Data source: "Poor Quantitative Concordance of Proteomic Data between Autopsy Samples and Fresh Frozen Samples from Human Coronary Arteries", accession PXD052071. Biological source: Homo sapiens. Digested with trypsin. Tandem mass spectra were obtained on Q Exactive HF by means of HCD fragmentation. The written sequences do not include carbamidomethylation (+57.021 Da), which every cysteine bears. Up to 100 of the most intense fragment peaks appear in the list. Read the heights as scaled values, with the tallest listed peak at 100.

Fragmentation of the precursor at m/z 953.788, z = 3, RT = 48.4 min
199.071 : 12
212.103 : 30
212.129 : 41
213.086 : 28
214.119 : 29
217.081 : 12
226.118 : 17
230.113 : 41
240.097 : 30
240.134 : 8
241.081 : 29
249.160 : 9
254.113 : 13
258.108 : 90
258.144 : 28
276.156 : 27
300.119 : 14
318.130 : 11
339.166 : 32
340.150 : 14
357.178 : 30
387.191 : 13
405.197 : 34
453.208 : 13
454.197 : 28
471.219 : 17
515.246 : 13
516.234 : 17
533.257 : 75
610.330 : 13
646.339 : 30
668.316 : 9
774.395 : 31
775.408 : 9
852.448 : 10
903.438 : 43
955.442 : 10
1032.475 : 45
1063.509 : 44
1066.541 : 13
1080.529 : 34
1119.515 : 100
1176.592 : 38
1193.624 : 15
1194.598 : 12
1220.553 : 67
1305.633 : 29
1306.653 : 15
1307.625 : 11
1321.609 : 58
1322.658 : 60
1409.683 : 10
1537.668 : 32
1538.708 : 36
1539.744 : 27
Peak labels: y2 (276.16); y3 (405.20); y4 (533.26); y5 (646.34); y6 (774.40); y7 (903.44); y8 (1032.48); y9 (1119.52); y10 (1220.55); y11 (1321.61); y13 (1537.67); b2 (258.11); b3 (357.18); b4 (471.22); b9 (1080.53); b10 (1193.62); b11 (1322.66); b12 (1409.68); y2-H2O (258.14); y3-H2O (387.19); y4-H2O (515.25); y4-NH3 (516.23); b2-H2O (240.10); b2-NH3 (241.08); b3-H2O (339.17); b3-NH3 (340.15); b4-H2O (453.21); b4-NH3 (454.20); b9-NH3 (1063.51); b10-NH3 (1176.59); b11-NH3 (1305.63); a2 (230.11); internal ES-H2O (199.07); internal NP (212.10); internal VN (214.12); internal ES (217.08); internal SET-H2O (300.12); internal SET (318.13); internal PVRQE (610.33)
Assignment: QEVNPVRQEIESETTSEEQIQEEK
Probability: 99%
Mods: none
Formula: C117H191N33O50
Monoisotopic mass: 2858.3418 Da
Explained intensity: 83%
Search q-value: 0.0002
Taxon: Homo sapiens
Measured neutral mass: 2858.342 Da